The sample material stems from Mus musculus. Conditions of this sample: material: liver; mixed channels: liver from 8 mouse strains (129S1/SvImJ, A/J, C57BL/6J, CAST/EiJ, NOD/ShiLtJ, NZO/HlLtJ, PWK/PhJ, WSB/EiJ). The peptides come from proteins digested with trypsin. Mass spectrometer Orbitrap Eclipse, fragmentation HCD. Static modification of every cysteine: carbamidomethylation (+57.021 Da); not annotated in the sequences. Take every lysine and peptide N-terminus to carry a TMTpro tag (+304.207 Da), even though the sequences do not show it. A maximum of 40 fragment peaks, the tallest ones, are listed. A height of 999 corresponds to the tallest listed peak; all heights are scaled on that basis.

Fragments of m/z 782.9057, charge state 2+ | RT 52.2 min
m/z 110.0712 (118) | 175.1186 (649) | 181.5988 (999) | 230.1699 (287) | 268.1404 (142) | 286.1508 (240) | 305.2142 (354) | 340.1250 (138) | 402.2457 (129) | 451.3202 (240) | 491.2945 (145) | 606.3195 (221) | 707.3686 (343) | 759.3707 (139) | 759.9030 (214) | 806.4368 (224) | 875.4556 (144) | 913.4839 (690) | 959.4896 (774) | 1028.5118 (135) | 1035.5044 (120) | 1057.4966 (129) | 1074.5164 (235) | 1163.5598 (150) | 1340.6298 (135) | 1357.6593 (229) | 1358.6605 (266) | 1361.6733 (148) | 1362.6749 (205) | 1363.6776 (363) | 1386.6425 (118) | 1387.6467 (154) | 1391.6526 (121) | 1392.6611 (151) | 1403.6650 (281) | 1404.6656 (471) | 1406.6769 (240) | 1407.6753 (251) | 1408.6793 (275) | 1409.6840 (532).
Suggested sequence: WDTVS[+27.9949]NQVQR
How sure: strong, 85%
Molecular formula: C61[13C]7H106N18[15N]2O22
Calculated mass: 1563.7966 Da
Precursor error: +0.2 ppm
Share of listed intensity explained: 35%
Backbone bonds with an ion: 7 of 9
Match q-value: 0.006
Observed mass: 1563.797 Da
Identified fragments: y1 175.1186 | y2-NH3 286.1508 | whole tag 305.2142 | y3 402.2457 | b1 491.2945 | b2 606.3195 | b3 707.3686 | y6 759.3707 | b4 806.4368 | y8 959.4896 | b6 1035.5044 | y9-NH3 1057.4966 | y9 1074.5164 | b7 1163.5598